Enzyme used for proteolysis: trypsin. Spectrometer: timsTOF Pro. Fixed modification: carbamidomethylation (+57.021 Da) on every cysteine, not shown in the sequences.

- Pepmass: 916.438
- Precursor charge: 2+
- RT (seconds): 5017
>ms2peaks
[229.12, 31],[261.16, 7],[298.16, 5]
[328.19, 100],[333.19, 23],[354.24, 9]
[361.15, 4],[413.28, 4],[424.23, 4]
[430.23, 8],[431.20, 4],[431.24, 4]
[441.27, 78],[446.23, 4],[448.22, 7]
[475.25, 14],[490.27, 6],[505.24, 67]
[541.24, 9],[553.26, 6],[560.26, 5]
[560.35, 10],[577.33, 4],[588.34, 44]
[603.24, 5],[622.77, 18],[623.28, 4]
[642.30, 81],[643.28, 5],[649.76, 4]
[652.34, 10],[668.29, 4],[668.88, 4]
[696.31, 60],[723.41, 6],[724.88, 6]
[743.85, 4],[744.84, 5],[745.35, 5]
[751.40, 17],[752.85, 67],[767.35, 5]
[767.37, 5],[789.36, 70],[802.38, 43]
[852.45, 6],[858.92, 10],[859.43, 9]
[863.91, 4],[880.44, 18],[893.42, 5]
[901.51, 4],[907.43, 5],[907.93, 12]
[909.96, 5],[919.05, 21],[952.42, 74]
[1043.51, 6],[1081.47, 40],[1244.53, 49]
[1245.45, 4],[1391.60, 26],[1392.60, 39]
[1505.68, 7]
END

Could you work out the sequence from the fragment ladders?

Since the precursor at m/z 916.438 has charge 2+, its neutral mass is 1830.861 Da.

Here is the y series, read from the C-terminus and starting from water plus a proton (19.018):
y ion 333.19: +314.17 = a gap (could be K + W, in either order)
y ion 448.22: +115.03 = D
y ion 505.24: +57.02 = G
y ion 642.30: +137.06 = H
y ion 789.36: +147.06 = F
y ion 952.42: +163.06 = Y
y ion 1081.47: +129.05 = E
y ion 1244.53: +163.06 = Y
y ion 1391.60: +147.07 = F
What remains between the final y ion and the whole peptide (MH+)? 440.27 = a gap (residues unknown)

For the b series, read from the N-terminus and start from a proton (1.007):
b2 229.12: +228.11 = a gap (could be D + L/I, or E + V, or M + P, in either order)
b3 328.19: +99.07 = V
b4 441.27: +113.08 = L/I
b5 588.34: +147.07 = F
b6 751.40: +163.06 = Y
b7 880.44: +129.04 = E
b8 1043.51: +163.07 = Y

Together the steps give <gap 228.11>VLFYEYFHGD<gap 314.17>, with each open stretch written as its mass. Any L could be I.

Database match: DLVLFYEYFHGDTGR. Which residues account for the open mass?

228.11 Da is DL, whose residues add up to 228.111.
314.17 Da is TGR, whose residues add up to 314.170.
Whole peptide: calculated 1830.858 Da, measured 1830.861.

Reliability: 99%
Peaks accounted for:
* 229.12 = b2
* 261.16 = internal-LF
* 328.19 = b3
* 333.19 = y3
* 413.28 = a4
* 424.23 = internal-LFY
* 441.27 = b4
* 448.22 = y4
* 505.24 = y5
* 541.24 = y9^2+
* 553.26 = internal-LFYE
* 588.34 = b5
* 603.24 = internal-FYEY
* 622.77 = y10^2+
* 642.30 = y6
* 696.31 = y11^2+
* 723.41 = a6
* 751.40 = b6
* 752.85 = y12^2+
* 789.36 = y7
* 802.38 = y13^2+
* 852.45 = a7
* 858.92 = y14^2+
* 880.44 = b7
* 907.43 = prec-18^2+
* 907.93 = prec-17^2+
* 952.42 = y8
* 1043.51 = b8
* 1081.47 = y9
* 1244.53 = y10
* 1391.60 = y11
* 1392.60 = y11 M+1